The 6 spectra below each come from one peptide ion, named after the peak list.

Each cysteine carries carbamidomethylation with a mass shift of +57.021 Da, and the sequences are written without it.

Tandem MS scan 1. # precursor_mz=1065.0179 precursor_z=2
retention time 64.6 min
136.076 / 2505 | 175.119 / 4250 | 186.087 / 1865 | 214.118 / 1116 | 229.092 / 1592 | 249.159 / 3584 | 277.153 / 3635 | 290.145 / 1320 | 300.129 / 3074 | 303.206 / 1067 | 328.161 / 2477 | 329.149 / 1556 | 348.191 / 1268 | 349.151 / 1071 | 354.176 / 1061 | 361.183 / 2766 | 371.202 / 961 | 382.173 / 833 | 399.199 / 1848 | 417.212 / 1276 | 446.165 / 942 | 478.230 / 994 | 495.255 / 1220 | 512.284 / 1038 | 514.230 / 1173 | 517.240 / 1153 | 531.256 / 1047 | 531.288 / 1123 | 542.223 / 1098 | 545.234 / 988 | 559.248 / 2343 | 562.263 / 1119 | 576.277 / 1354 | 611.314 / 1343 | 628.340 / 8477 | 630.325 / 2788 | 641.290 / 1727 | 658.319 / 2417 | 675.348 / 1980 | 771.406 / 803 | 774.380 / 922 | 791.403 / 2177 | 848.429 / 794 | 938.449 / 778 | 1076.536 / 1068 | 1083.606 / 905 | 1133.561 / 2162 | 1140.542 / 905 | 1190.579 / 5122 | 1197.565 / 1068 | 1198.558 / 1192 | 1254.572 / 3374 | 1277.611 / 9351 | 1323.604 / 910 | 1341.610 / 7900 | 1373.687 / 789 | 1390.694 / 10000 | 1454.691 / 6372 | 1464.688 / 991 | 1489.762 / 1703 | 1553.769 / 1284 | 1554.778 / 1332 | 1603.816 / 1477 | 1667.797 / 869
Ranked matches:
#1 LYANNVLSGGTTM[Oxidation]YPGIADR - 99%
Error: -2.2 ppm
Matched intensity: 81%
Fragment assignments:
136.076 / 2505 <Y immonium> | 175.119 / 4250 <y1> | 186.087 / 1865 <int AN> | 214.118 / 1116 <int NV> | 229.092 / 1592 <int NN> | 249.159 / 3584 <a2> | 277.153 / 3635 <b2> | 290.145 / 1320 <y2> | 300.129 / 3074 <int ANN> | 303.206 / 1067 <unknown> | 328.161 / 2477 <int NNV> | 329.149 / 1556 <unknown> | 348.191 / 1268 <b3> | 349.151 / 1071 <int YAN> | 354.176 / 1061 <unknown> | 361.183 / 2766 <y3> | 371.202 / 961 <unknown> | 382.173 / 833 <unknown> | 399.199 / 1848 <int ANNV> | 417.212 / 1276 <unknown> | 446.165 / 942 <unknown> | 478.230 / 994 <unknown> | 495.255 / 1220 <unknown> | 512.284 / 1038 <unknown> | 514.230 / 1173 <unknown> | 517.240 / 1153 <unknown> | 531.256 / 1047 <unknown> | 531.288 / 1123 <y5> | 542.223 / 1098 <unknown> | 545.234 / 988 <unknown> | 559.248 / 2343 <b5-NH3> | 562.263 / 1119 <y10-NH3(2+)> | 576.277 / 1354 <b5> | 611.314 / 1343 <y6-NH3> | 628.340 / 8477 <y6> | 630.325 / 2788 <unknown> | 641.290 / 1727 <unknown> | 658.319 / 2417 <b6-NH3> | 675.348 / 1980 <b6> | 771.406 / 803 <b7-NH3> | 774.380 / 922 <y7-NH3> | 791.403 / 2177 <y7> | 848.429 / 794 <unknown> | 938.449 / 778 <unknown> | 1076.536 / 1068 <y10-CH4SO> | 1083.606 / 905 <unknown> | 1133.561 / 2162 <y11-CH4SO> | 1140.542 / 905 <y10> | 1190.579 / 5122 <y12-CH4SO> | 1197.565 / 1068 <y11> | 1198.558 / 1192 <y11 M+1> | 1254.572 / 3374 <y12> | 1277.611 / 9351 <y13-CH4SO> | 1323.604 / 910 <y13-H2O> | 1341.610 / 7900 <y13> | 1373.687 / 789 <unknown> | 1390.694 / 10000 <y14-CH4SO> | 1454.691 / 6372 <y14> | 1464.688 / 991 <unknown> | 1489.762 / 1703 <y15-CH4SO> | 1553.769 / 1284 <y15> | 1554.778 / 1332 <y15 M+1> | 1603.816 / 1477 <unknown> | 1667.797 / 869 <y16>

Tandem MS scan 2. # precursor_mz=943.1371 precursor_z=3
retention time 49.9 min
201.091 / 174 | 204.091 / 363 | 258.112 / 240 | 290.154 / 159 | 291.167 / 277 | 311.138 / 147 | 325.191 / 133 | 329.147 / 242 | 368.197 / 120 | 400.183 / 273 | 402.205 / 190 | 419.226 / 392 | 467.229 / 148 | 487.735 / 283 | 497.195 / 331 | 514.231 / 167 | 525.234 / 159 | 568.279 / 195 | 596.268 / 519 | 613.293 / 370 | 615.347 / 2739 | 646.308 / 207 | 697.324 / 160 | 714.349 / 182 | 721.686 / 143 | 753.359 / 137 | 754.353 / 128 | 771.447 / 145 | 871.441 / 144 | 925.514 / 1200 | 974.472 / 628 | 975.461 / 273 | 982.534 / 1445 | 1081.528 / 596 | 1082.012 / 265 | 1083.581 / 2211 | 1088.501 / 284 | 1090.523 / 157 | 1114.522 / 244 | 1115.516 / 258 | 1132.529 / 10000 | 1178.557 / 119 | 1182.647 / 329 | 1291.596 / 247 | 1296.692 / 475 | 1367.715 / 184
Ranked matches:
#1 VEFDVVEGEKGAEAANVTGPGGVPVQGSK - 90%
Error: -5.0 ppm
Matched intensity: 34%
Fragment assignments:
201.091 / 174 <unknown> | 204.091 / 363 <unknown> | 258.112 / 240 <unknown> | 290.154 / 159 <unknown> | 291.167 / 277 <y3> | 311.138 / 147 <unknown> | 325.191 / 133 <unknown> | 329.147 / 242 <int GAEA> | 368.197 / 120 <unknown> | 400.183 / 273 <unknown> | 402.205 / 190 <unknown> | 419.226 / 392 <y4> | 467.229 / 148 <unknown> | 487.735 / 283 <unknown> | 497.195 / 331 <unknown> | 514.231 / 167 <unknown> | 525.234 / 159 <unknown> | 568.279 / 195 <unknown> | 596.268 / 519 <unknown> | 613.293 / 370 <unknown> | 615.347 / 2739 <y6> | 646.308 / 207 <unknown> | 697.324 / 160 <unknown> | 714.349 / 182 <unknown> | 721.686 / 143 <unknown> | 753.359 / 137 <unknown> | 754.353 / 128 <unknown> | 771.447 / 145 <unknown> | 871.441 / 144 <unknown> | 925.514 / 1200 <y10> | 974.472 / 628 <unknown> | 975.461 / 273 <unknown> | 982.534 / 1445 <y11> | 1081.528 / 596 <unknown> | 1082.012 / 265 <unknown> | 1083.581 / 2211 <y12> | 1088.501 / 284 <unknown> | 1090.523 / 157 <unknown> | 1114.522 / 244 <unknown> | 1115.516 / 258 <unknown> | 1132.529 / 10000 <unknown> | 1178.557 / 119 <unknown> | 1182.647 / 329 <y13> | 1291.596 / 247 <unknown> | 1296.692 / 475 <y14> | 1367.715 / 184 <unknown>

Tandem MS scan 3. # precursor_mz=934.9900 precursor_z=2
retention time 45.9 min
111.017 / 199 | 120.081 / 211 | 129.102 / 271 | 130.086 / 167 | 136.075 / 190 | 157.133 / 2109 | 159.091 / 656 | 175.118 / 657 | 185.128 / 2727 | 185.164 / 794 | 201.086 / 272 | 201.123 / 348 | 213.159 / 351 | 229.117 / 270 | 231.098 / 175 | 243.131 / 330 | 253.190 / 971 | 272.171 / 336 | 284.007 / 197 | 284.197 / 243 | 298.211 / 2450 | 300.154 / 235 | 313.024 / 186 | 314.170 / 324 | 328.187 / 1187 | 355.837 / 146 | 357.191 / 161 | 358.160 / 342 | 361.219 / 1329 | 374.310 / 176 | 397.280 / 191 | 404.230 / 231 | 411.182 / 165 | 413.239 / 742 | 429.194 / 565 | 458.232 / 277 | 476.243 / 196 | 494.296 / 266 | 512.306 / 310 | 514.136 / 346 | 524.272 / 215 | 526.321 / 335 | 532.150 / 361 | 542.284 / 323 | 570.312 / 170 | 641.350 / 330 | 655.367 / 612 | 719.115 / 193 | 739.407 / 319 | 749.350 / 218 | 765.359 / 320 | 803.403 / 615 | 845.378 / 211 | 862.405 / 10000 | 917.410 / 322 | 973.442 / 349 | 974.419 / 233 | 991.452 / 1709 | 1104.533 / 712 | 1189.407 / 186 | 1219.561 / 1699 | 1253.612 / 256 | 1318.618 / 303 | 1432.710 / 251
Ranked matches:
#1 PRAILVDLEPGTMDSVR - 99%
Error: -9.2 ppm
Matched intensity: 70%
Fragment assignments:
111.017 / 199 <unknown> | 120.081 / 211 <unknown> | 129.102 / 271 <unknown> | 130.086 / 167 <unknown> | 136.075 / 190 <unknown> | 157.133 / 2109 <int AI-CO> | 159.091 / 656 <unknown> | 175.118 / 657 <y1> | 185.128 / 2727 <int AI> | 185.164 / 794 <int LV-CO> | 201.086 / 272 <unknown> | 201.123 / 348 <int DL-CO> | 213.159 / 351 <int LV> | 229.117 / 270 <int DL> | 231.098 / 175 <unknown> | 243.131 / 330 <int LE> | 253.190 / 971 <unknown> | 272.171 / 336 <unknown> | 284.007 / 197 <unknown> | 284.197 / 243 <unknown> | 298.211 / 2450 <int AIL> | 300.154 / 235 <unknown> | 313.024 / 186 <unknown> | 314.170 / 324 <unknown> | 328.187 / 1187 <int LVD> | 355.837 / 146 <unknown> | 357.191 / 161 <unknown> | 358.160 / 342 <int DLE> | 361.219 / 1329 <y3> | 374.310 / 176 <unknown> | 397.280 / 191 <int AILV> | 404.230 / 231 <unknown> | 411.182 / 165 <unknown> | 413.239 / 742 <unknown> | 429.194 / 565 <unknown> | 458.232 / 277 <y4-H2O> | 476.243 / 196 <y4> | 494.296 / 266 <unknown> | 512.306 / 310 <unknown> | 514.136 / 346 <unknown> | 524.272 / 215 <unknown> | 526.321 / 335 <unknown> | 532.150 / 361 <unknown> | 542.284 / 323 <unknown> | 570.312 / 170 <unknown> | 641.350 / 330 <unknown> | 655.367 / 612 <unknown> | 719.115 / 193 <unknown> | 739.407 / 319 <unknown> | 749.350 / 218 <unknown> | 765.359 / 320 <y7> | 803.403 / 615 <unknown> | 845.378 / 211 <y8-NH3> | 862.405 / 10000 <y8> | 917.410 / 322 <unknown> | 973.442 / 349 <y9-H2O> | 974.419 / 233 <y9-NH3> | 991.452 / 1709 <y9> | 1104.533 / 712 <y10> | 1189.407 / 186 <unknown> | 1219.561 / 1699 <y11> | 1253.612 / 256 <unknown> | 1318.618 / 303 <y12> | 1432.710 / 251 <unknown>

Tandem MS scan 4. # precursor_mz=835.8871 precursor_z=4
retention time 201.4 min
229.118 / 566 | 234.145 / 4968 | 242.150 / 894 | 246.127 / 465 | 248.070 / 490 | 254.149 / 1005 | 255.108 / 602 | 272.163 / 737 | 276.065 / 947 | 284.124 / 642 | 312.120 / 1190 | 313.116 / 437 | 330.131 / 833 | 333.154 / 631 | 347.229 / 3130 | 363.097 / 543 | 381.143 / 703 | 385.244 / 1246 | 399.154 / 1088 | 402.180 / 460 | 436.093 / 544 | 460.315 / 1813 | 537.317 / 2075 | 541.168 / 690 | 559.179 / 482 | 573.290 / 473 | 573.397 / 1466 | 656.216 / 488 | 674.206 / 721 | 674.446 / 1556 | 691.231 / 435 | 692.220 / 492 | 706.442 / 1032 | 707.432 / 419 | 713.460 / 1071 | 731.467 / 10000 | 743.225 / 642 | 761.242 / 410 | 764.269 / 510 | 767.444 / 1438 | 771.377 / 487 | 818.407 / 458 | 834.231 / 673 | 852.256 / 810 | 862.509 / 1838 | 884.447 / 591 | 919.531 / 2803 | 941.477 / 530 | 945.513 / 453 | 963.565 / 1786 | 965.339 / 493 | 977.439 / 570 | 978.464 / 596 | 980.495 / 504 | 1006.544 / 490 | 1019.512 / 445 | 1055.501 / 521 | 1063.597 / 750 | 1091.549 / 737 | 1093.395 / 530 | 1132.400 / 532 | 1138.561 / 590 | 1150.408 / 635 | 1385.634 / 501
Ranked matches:
#1 [Acetyl]-CENCDCLQGFQLTHSLGGGTGSGMGTLLISK - 90%
Error: +6.0 ppm
Matched intensity: 53%
Fragment assignments:
229.118 / 566 <unknown> | 234.145 / 4968 <y2> | 242.150 / 894 <int LQ> | 246.127 / 465 <unknown> | 248.070 / 490 <int CD-CO> | 254.149 / 1005 <int GTL-H2O> | 255.108 / 602 <unknown> | 272.163 / 737 <int GTL> | 276.065 / 947 <int CD> | 284.124 / 642 <unknown> | 312.120 / 1190 <unknown> | 313.116 / 437 <unknown> | 330.131 / 833 <unknown> | 333.154 / 631 <int QGF> | 347.229 / 3130 <y3> | 363.097 / 543 <unknown> | 381.143 / 703 <unknown> | 385.244 / 1246 <int GTLL> | 399.154 / 1088 <unknown> | 402.180 / 460 <int CLQ> | 436.093 / 544 <int CDC> | 460.315 / 1813 <y4> | 537.317 / 2075 <unknown> | 541.168 / 690 <unknown> | 559.179 / 482 <unknown> | 573.290 / 473 <unknown> | 573.397 / 1466 <y5> | 656.216 / 488 <unknown> | 674.206 / 721 <unknown> | 674.446 / 1556 <y6> | 691.231 / 435 <unknown> | 692.220 / 492 <unknown> | 706.442 / 1032 <unknown> | 707.432 / 419 <unknown> | 713.460 / 1071 <y7-H2O> | 731.467 / 10000 <y7> | 743.225 / 642 <unknown> | 761.242 / 410 <unknown> | 764.269 / 510 <unknown> | 767.444 / 1438 <unknown> | 771.377 / 487 <unknown> | 818.407 / 458 <unknown> | 834.231 / 673 <unknown> | 852.256 / 810 <unknown> | 862.509 / 1838 <y8> | 884.447 / 591 <unknown> | 919.531 / 2803 <y9> | 941.477 / 530 <unknown> | 945.513 / 453 <unknown> | 963.565 / 1786 <unknown> | 965.339 / 493 <unknown> | 977.439 / 570 <unknown> | 978.464 / 596 <unknown> | 980.495 / 504 <unknown> | 1006.544 / 490 <unknown> | 1019.512 / 445 <unknown> | 1055.501 / 521 <unknown> | 1063.597 / 750 <unknown> | 1091.549 / 737 <unknown> | 1093.395 / 530 <unknown> | 1132.400 / 532 <unknown> | 1138.561 / 590 <unknown> | 1150.408 / 635 <unknown> | 1385.634 / 501 <unknown>

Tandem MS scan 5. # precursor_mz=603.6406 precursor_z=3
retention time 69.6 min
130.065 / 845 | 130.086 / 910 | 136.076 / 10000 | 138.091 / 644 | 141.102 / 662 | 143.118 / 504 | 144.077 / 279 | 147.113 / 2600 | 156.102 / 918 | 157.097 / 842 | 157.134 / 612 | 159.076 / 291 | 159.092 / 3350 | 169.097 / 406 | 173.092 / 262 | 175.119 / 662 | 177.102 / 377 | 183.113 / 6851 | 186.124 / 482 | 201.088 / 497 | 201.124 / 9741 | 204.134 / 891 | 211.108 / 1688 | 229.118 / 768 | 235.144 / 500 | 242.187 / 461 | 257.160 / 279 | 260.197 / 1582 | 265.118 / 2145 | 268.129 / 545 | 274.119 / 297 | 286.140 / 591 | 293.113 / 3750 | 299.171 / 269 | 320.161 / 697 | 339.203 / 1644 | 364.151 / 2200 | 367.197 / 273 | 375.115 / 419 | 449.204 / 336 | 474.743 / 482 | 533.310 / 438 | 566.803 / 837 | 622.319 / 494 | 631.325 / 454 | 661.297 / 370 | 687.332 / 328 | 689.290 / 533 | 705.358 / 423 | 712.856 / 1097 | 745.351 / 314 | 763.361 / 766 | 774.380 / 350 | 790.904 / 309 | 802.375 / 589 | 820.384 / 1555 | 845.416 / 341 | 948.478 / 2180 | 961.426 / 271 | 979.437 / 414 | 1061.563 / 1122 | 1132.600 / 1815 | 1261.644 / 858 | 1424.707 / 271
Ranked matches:
#1 EVGVYEALKDDSWLKG - 99%
Error: +0.4 ppm
Matched intensity: 67%
Fragment assignments:
130.065 / 845 <unknown> | 130.086 / 910 <unknown> | 136.076 / 10000 <Y immonium> | 138.091 / 644 <unknown> | 141.102 / 662 <unknown> | 143.118 / 504 <unknown> | 144.077 / 279 <unknown> | 147.113 / 2600 <unknown> | 156.102 / 918 <unknown> | 157.097 / 842 <int VG> | 157.134 / 612 <unknown> | 159.076 / 291 <unknown> | 159.092 / 3350 <W immonium> | 169.097 / 406 <unknown> | 173.092 / 262 <int EA-CO> | 175.119 / 662 <unknown> | 177.102 / 377 <unknown> | 183.113 / 6851 <unknown> | 186.124 / 482 <y2-H2O> | 201.088 / 497 <int EA> | 201.124 / 9741 <a2> | 204.134 / 891 <y2> | 211.108 / 1688 <b2-H2O> | 229.118 / 768 <b2> | 235.144 / 500 <unknown> | 242.187 / 461 <int LK> | 257.160 / 279 <unknown> | 260.197 / 1582 <unknown> | 265.118 / 2145 <int YE-CO> | 268.129 / 545 <b3-H2O> | 274.119 / 297 <int SW> | 286.140 / 591 <b3> | 293.113 / 3750 <int YE> | 299.171 / 269 <unknown> | 320.161 / 697 <int GVY> | 339.203 / 1644 <unknown> | 364.151 / 2200 <int YEA> | 367.197 / 273 <b4-H2O> | 375.115 / 419 <unknown> | 449.204 / 336 <int GVYE> | 474.743 / 482 <y8(2+)> | 533.310 / 438 <unknown> | 566.803 / 837 <y10(2+)> | 622.319 / 494 <y11-H2O(2+)> | 631.325 / 454 <y11(2+)> | 661.297 / 370 <unknown> | 687.332 / 328 <unknown> | 689.290 / 533 <unknown> | 705.358 / 423 <y6> | 712.856 / 1097 <y12(2+)> | 745.351 / 314 <unknown> | 763.361 / 766 <unknown> | 774.380 / 350 <unknown> | 790.904 / 309 <y14(2+)> | 802.375 / 589 <y7-H2O> | 820.384 / 1555 <y7> | 845.416 / 341 <unknown> | 948.478 / 2180 <y8> | 961.426 / 271 <unknown> | 979.437 / 414 <unknown> | 1061.563 / 1122 <y9> | 1132.600 / 1815 <y10> | 1261.644 / 858 <y11> | 1424.707 / 271 <y12>

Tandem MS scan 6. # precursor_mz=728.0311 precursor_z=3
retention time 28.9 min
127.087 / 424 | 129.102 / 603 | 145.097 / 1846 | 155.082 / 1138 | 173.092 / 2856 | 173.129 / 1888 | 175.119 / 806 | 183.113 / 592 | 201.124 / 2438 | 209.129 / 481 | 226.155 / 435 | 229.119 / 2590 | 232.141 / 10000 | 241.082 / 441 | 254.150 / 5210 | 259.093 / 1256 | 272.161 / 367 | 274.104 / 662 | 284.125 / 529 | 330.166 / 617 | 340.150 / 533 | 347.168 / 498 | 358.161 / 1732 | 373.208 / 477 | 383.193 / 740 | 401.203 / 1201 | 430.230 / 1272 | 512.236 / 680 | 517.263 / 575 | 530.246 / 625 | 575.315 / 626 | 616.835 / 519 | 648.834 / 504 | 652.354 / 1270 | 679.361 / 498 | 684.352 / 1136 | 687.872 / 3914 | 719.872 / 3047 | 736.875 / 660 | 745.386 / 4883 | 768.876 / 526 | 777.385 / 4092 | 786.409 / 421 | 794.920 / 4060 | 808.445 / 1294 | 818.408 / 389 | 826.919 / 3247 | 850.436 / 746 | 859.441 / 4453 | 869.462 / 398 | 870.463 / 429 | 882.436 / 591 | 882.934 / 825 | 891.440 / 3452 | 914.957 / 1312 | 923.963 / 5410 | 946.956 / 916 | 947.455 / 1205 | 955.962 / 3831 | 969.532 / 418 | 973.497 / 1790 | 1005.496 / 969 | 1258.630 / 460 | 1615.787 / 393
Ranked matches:
#1 ATVEEVDAAM[Oxidation]NARPHKVDGR - 99%
Error: +5.4 ppm
Matched intensity: 90%
Fragment assignments:
127.087 / 424 <unknown> | 129.102 / 603 <unknown> | 145.097 / 1846 <a2> | 155.082 / 1138 <b2-H2O> | 173.092 / 2856 <b2> | 173.129 / 1888 <int TV-CO> | 175.119 / 806 <y1> | 183.113 / 592 <int TV-H2O> | 201.124 / 2438 <int TV> | 209.129 / 481 <unknown> | 226.155 / 435 <unknown> | 229.119 / 2590 <int VE> | 232.141 / 10000 <y2> | 241.082 / 441 <int EE-H2O> | 254.150 / 5210 <b3-H2O> | 259.093 / 1256 <int EE> | 272.161 / 367 <b3> | 274.104 / 662 <unknown> | 284.125 / 529 <unknown> | 330.166 / 617 <int TVE> | 340.150 / 533 <int VEE-H2O> | 347.168 / 498 <y3> | 358.161 / 1732 <int VEE> | 373.208 / 477 <a4> | 383.193 / 740 <b4-H2O> | 401.203 / 1201 <b4> | 430.230 / 1272 <unknown> | 512.236 / 680 <b5-H2O> | 517.263 / 575 <unknown> | 530.246 / 625 <b5> | 575.315 / 626 <y10(2+)> | 616.835 / 519 <y11-CH4SO(2+)> | 648.834 / 504 <y11(2+)> | 652.354 / 1270 <y12-CH4SO(2+)> | 679.361 / 498 <unknown> | 684.352 / 1136 <y12(2+)> | 687.872 / 3914 <y13-CH4SO(2+)> | 719.872 / 3047 <y13(2+)> | 736.875 / 660 <unknown> | 745.386 / 4883 <y14-CH4SO(2+)> | 768.876 / 526 <y14-NH3(2+)> | 777.385 / 4092 <y14(2+)> | 786.409 / 421 <unknown> | 794.920 / 4060 <y15-CH4SO(2+)> | 808.445 / 1294 <y7> | 818.408 / 389 <y15-NH3(2+)> | 826.919 / 3247 <y15(2+)> | 850.436 / 746 <unknown> | 859.441 / 4453 <y16-CH4SO(2+)> | 869.462 / 398 <unknown> | 870.463 / 429 <unknown> | 882.436 / 591 <y16-H2O(2+)> | 882.934 / 825 <y16-NH3(2+)> | 891.440 / 3452 <y16(2+)> | 914.957 / 1312 <unknown> | 923.963 / 5410 <y17-CH4SO(2+)> | 946.956 / 916 <y17-H2O(2+)> | 947.455 / 1205 <y17-NH3(2+)> | 955.962 / 3831 <y17(2+)> | 969.532 / 418 <unknown> | 973.497 / 1790 <y18-CH4SO(2+)> | 1005.496 / 969 <y18(2+)> | 1258.630 / 460 <unknown> | 1615.787 / 393 <unknown>

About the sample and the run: The sample was sourced from Homo sapiens. Dissociation method: HCD.